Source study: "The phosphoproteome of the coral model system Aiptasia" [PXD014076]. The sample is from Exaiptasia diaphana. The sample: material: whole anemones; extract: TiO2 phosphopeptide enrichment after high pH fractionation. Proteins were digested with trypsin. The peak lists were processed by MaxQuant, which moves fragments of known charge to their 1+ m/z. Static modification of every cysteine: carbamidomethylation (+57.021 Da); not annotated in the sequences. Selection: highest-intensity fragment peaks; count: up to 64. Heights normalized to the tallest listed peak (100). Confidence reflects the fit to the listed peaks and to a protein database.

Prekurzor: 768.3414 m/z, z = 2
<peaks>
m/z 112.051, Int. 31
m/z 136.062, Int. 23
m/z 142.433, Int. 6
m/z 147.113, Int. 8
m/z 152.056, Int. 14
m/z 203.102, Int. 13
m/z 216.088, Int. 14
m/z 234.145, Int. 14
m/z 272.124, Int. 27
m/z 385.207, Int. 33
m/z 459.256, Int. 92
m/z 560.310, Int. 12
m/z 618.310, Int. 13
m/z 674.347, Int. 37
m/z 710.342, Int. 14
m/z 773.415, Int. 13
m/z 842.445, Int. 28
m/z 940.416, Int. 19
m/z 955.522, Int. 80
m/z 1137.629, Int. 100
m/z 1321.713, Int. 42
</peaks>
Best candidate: TTS[+79.9663]ILS[+79.9663]VNTPGASK
How sure: probable
Monoisotopic mass: 1534.6681 Da
Share of listed intensity explained: 61%
Bond coverage: 8 of 13
Neutral mass: 1534.668 Da
Residues whose order the peaks leave open: S3-L5, P10-A12
Interpreted peaks: 147.11 -> y1, 203.10 -> b2, 234.15 -> y2, 272.12 -> b3-H3PO4, 385.21 -> b4-H3PO4, 459.26 -> y5, 560.31 -> y6, 618.31 -> y12-H3PO4++, 674.35 -> y7, 773.42 -> y8, 842.45 -> y9-H3PO4, 940.42 -> y9, 955.52 -> y10-H3PO4